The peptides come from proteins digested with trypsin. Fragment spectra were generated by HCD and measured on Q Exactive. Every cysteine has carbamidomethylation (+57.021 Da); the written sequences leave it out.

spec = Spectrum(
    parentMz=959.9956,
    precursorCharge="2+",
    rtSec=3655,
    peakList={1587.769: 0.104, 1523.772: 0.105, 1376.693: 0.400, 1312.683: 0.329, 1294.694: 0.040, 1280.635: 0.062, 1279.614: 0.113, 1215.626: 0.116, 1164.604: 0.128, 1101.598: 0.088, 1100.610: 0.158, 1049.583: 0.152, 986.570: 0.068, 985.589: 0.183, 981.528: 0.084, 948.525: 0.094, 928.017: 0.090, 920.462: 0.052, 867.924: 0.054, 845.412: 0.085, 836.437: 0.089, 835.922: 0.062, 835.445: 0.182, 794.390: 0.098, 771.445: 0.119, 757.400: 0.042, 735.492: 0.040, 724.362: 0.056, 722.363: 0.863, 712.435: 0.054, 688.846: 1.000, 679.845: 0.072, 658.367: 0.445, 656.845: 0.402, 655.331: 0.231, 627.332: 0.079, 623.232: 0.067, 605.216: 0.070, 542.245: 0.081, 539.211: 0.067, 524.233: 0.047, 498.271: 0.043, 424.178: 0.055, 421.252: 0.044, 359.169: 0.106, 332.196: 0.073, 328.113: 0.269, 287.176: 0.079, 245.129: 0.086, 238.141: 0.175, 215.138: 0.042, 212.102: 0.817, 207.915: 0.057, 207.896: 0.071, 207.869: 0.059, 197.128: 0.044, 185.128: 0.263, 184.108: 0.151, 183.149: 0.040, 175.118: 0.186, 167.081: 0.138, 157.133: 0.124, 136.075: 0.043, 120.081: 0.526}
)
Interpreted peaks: y1 +R = 175.118 | y3 +FV = 421.252 | y6 +PGM(+15.99) = 722.363 | y7 +L = 835.445 | y8 +L = 948.525 | y9 +T = 1049.583 | y10 +D = 1164.604 | y11 +N(+0.98) = 1279.614 | y12 +P = 1376.693 | y12++ = 688.846 | y14 +PN = 1587.769 | y14++ = 794.390 | y15++ +F = 867.924 | b2 +AL = 185.128 | b3 +F = 332.196 | y6-CH4SO = 658.367 | y7-CH4SO = 771.445 | y10-CH4SO = 1100.610 | y11-CH4SO = 1215.626 | y12-CH4SO = 1312.683 | y12-CH4SO++ = 656.845 | y12-H2O++ = 679.845 | y14-CH4SO = 1523.772 | y15-CH4SO++ = 835.922 | a2 = 157.133 | internal PN-CO = 184.108 | internal TL-H2O = 197.128 | internal PN = 212.102 | internal TL = 215.138 | internal FP = 245.129 | internal PN(+0.98)D = 328.113 | internal FPN = 359.169 | internal PNPN(+0.98) = 424.178 | internal PNPN(+0.98)D = 539.211 | internal PN(+0.98)DTL = 542.245 | internal PN(+0.98)DTLL = 655.331 | F immonium = 120.081
Candidate: ALFPNPN(+0.98)DTLLPGM(+15.99)FVR, 70% / ALFPNPN(+0.98)DTLLP(+15.99)GMFVR, 30%
Too few site-determining ions to place the modification firmly.
Observed mass: 1917.977 Da